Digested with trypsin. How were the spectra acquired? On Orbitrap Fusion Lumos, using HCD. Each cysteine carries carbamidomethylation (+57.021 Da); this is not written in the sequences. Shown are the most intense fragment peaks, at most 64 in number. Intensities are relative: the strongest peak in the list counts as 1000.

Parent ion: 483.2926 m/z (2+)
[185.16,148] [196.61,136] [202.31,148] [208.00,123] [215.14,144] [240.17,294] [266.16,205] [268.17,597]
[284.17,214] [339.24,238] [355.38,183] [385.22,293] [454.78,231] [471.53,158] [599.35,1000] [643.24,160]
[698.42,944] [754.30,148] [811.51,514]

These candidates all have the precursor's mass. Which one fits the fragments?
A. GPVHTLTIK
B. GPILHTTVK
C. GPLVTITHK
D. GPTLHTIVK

Option C, GPLVTITHK. Matching the b and y ions to the spectrum gives 2 for A, 4 for B, 7 for C and 2 for D.

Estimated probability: 99%
Peaks accounted for:
599.35: y5
698.42: y6
268.17: b3
811.51: y7
240.17: a3
385.22: y3
454.78: y8 2+
284.17: y2
266.16: y2-H2O
215.14: internal TI